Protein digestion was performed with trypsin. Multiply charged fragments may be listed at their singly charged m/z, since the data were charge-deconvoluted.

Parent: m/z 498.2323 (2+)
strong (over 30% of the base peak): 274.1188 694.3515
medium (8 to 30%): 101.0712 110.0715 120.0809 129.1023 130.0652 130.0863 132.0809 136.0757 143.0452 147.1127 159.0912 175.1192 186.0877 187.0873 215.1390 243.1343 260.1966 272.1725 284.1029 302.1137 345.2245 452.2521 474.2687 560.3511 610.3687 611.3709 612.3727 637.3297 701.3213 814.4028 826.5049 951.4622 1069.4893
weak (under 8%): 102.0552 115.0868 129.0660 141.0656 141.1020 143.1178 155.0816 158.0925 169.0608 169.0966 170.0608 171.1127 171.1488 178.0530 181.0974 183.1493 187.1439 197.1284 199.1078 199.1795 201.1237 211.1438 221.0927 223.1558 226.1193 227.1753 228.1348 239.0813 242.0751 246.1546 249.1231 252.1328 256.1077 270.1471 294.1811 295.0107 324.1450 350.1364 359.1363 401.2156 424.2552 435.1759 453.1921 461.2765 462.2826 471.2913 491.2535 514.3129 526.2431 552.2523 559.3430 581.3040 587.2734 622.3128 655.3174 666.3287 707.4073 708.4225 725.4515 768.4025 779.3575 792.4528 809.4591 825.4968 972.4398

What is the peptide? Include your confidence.
DWGYEVAR
Match confidence: 99%

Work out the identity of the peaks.
175.1192 = y1, 246.1546 = y2, 345.2245 = y3, 474.2687 = y4, 637.3297 = y5, 694.3515 = y6, 302.1137 = b2, 359.1363 = b3, 158.0925 = y1-NH3, 284.1029 = b2-H2O, 274.1188 = a2, 350.1364 = GYE internal, 102.0552 = imm. E, 136.0757 = imm. Y, 159.0912 = imm. W

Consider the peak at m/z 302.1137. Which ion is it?
m/z 302.1137 is b2: the first 2 residues (DW), charge 1+.

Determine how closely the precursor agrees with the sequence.
The theoretical value, m/z 498.2327, yields a relative error of -0.8 ppm.